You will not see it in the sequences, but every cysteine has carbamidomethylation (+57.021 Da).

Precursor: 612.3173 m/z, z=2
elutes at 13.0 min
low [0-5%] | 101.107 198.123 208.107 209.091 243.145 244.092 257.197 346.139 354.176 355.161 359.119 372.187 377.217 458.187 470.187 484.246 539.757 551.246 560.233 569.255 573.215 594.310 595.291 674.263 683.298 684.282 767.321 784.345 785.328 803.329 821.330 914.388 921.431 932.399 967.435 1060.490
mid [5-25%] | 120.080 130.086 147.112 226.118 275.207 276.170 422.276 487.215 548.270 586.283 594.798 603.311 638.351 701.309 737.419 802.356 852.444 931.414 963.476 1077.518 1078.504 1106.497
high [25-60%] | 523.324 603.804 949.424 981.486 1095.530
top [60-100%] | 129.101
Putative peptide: KNEDVDTFKK
Reliability: high
Next best: none close
Chemical formula: C53H86N14O19
Calculated mass: 1222.6194 Da
Precursor mass error: +0.6 ppm
Explained intensity: 91%
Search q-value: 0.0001
From protein: Uncharacterized protein (KIW84_042323, A0A9D4XFB2)
Location: 216-225
Taxon: Pisum sativum
Peak identities: 101.107 (a1), 120.080 (immonium F), 129.101 (y1-18), 130.086 (y1-17), 147.112 (y1), 226.118 (b2-17), 243.145 (b2), 244.092 (internal-NE), 257.197 (y2-18), 275.207 (y2), 276.170 (internal-FK), 354.176 (b3-18), 355.161 (b3-17), 359.119 (internal-NED), 372.187 (b3), 377.217 (internal-TFK), 422.276 (y3), 458.187 (internal-NEDV), 470.187 (b4-17), 487.215 (b4), 523.324 (y4), 539.757 (y9-17^2+), 548.270 (y9^2+), 569.255 (b5-17), 586.283 (b5), 603.311 (precursor-18^2+), 603.804 (precursor-17^2+), 638.351 (y5), 683.298 (b6-18), 684.282 (b6-17), 701.309 (b6), 737.419 (y6), 784.345 (b7-18), 785.328 (b7-17), 802.356 (b7), 852.444 (y7), 921.431 (a8), 931.414 (b8-18), 932.399 (b8-17), 949.424 (b8), 963.476 (y8-18), 981.486 (y8), 1060.490 (b9-17), 1077.518 (b9), 1078.504 (y9-17), 1095.530 (y9)

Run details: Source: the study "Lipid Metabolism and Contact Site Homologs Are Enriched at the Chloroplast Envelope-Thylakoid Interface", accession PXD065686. Species sampled: Lathyrus oleraceus. Conditions of this sample: material: chloroplast membrane fraction; extract: sucrose gradient membrane fraction, in-gel tryptic digest. Proteins were subjected to digestion with trypsin. Acquisition was done on Orbitrap Eclipse.